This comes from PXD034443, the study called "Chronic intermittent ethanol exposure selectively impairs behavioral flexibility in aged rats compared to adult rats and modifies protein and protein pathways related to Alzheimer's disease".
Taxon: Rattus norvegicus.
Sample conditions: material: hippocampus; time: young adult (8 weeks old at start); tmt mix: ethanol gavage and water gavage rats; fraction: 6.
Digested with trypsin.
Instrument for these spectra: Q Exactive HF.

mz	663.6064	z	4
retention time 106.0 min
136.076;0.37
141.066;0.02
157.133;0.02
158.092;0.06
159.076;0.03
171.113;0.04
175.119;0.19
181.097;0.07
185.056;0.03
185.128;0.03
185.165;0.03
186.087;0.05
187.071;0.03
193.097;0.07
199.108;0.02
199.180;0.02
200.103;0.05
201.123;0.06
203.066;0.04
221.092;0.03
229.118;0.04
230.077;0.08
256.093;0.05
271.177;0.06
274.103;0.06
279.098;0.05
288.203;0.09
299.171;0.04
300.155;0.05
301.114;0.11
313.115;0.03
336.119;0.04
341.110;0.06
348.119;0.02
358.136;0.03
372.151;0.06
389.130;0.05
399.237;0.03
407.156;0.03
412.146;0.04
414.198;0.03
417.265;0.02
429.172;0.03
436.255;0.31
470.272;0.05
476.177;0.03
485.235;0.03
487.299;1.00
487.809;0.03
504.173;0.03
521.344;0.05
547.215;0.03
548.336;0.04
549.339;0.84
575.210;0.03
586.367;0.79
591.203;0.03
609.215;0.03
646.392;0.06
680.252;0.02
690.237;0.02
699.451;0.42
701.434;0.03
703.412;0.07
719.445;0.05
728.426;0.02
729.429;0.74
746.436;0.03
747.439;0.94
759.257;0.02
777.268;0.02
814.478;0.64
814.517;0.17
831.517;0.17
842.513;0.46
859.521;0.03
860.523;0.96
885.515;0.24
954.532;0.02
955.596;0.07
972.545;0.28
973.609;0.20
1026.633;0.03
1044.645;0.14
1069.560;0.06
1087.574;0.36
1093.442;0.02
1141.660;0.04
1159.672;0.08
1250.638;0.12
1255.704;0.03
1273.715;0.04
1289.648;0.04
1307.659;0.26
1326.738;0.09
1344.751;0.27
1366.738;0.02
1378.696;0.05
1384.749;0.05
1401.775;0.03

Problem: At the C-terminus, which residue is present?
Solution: Arginine, symbol R.

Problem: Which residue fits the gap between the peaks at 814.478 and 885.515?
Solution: It works out to 71.037, which fits alanine (A) (residue mass 71.037).

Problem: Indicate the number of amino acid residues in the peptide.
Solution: Residues: 22.

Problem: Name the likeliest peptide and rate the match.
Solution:
#1 [+304.2071]-MLPTIIADNAGYDSADLVAQLR (0.99)

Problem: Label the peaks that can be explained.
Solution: Imm-Y (136.076), int. SA-H2O (141.066), int. IA-CO (157.133), y1-NH3 (158.092), int. SA (159.076), int. VA (171.113), y1 (175.119), int. PT-H2O (181.097), int. DS-H2O (185.056), int. IA (185.128), int. NA (186.087), int. AD (187.071), int. GY-CO (193.097), int. PT (199.108), int. AQ (200.103), int. DL-CO (201.123), int. DS (203.066), int. GY (221.092), int. DL (229.118), int. DN (230.077), int. DSA-H2O (256.093), y2-NH3 (271.177), int. DSA (274.103), int. YD (279.098), y2 (288.203), int. VAQ (299.171), int. IAD (300.155), int. ADN (301.114), int. GYD (336.119), int. DNAG (358.136), int. ADNA (372.151), int. DSAD (389.130), y3-NH3 (399.237), int. AGYD (407.156), int. IADN (414.198), b1 (436.255), y4-NH3 (470.272), y4 (487.299), a2 (521.344), b2 (549.339), y5 (586.367), b3 (646.392), y6 (699.451), a4 (719.445), b4-H2O (729.429), b4 (747.439), y7 (814.478), b5-H2O (842.513), b5 (860.523), y8 (885.515), y9-H2O (954.532), b6-H2O (955.596), y9 (972.545), b6 (973.609), b7-H2O (1026.633), b7 (1044.645), y10-H2O (1069.560), y10 (1087.574), b8-H2O (1141.660), b8 (1159.672), y11 (1250.638), b9-H2O (1255.704), b9 (1273.715), y12-H2O (1289.648), y12 (1307.659), b10-H2O (1326.738), b10 (1344.751), y13 (1378.696), b11-NH3 (1384.749), b11 (1401.775)

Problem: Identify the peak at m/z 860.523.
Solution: The peak at m/z 860.523 belongs to b5, i.e. the first 5 residues (MLPTI), charge 1+.

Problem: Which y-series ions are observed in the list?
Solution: y1, y2, y4, y5, y6, y7, y8, y9, y10, y11, y12 and y13.